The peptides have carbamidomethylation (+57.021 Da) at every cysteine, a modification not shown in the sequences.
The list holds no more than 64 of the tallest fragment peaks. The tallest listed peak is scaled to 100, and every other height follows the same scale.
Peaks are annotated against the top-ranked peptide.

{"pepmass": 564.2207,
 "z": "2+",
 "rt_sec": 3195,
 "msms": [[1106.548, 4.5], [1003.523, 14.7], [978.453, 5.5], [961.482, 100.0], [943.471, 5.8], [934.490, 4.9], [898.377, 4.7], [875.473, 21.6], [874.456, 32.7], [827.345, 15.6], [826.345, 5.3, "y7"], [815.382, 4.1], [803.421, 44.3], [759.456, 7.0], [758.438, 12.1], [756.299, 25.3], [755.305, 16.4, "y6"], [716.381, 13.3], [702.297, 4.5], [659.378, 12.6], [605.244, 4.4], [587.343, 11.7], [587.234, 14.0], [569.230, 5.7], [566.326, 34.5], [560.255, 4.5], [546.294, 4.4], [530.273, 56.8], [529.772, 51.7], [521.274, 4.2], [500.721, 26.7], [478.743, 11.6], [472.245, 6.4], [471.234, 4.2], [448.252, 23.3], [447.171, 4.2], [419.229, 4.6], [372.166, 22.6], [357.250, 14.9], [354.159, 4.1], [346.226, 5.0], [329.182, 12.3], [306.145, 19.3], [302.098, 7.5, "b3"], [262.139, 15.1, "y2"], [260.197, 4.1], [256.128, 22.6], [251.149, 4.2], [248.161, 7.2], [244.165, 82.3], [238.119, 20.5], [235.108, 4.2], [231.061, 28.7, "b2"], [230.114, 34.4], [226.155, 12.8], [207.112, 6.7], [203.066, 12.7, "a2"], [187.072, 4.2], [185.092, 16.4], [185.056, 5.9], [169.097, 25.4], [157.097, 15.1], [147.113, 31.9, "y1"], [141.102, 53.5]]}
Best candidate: DDAAGECFDK
ID confidence: 0.90
PTMs: only the fixed ones
Theoretical neutral mass: 1126.4237 Da
Precursor mass error: +2.8 ppm
Bond coverage: 5 of 9
Neutral mass: 1126.427 Da
Residues the ladder does not order: G5-F8

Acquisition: Digestion was done with trypsin. Fragmentation method: HCD.